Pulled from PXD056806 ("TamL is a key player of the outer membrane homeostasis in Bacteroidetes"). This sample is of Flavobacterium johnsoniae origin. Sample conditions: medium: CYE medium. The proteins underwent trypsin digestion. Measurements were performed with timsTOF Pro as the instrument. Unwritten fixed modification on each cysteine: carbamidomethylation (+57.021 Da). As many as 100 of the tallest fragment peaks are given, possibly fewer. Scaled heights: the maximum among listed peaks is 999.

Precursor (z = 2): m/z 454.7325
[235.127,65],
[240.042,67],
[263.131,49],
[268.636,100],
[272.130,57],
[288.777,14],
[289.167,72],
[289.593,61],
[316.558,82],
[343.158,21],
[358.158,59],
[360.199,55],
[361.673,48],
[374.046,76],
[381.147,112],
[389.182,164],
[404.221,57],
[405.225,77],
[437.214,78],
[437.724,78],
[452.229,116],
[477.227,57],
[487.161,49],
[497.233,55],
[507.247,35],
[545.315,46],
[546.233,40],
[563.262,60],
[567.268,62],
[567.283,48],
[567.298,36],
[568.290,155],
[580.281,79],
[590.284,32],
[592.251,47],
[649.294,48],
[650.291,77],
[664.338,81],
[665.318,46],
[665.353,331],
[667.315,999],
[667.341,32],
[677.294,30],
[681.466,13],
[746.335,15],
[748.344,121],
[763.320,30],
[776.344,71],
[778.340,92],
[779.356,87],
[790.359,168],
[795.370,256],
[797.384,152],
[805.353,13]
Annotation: 289.167 [y2 +NR]; 452.229 [y3 +Y]; 580.281 [y4 +Q]; 667.315 [y5 +S]; 795.370 [y6 +Q]; 272.130 [y2-NH3]; 563.262 [y4-NH3]; 649.294 [y5-H2O]; 650.291 [y5-NH3]; 778.340 [y6-NH3]; 389.182 [y6-H2O^2]
Leading candidate: IQSQYNR 0.99
Mods: none
Elemental formula: C38H61N13O13
Cleavages seen: 5 of 6
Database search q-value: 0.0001
Source protein: Diaminopimelate decarboxylase (lysA, A0A1M5PYZ0)
Organism: Flavobacterium johnsoniae
Neutral mass: 907.450 Da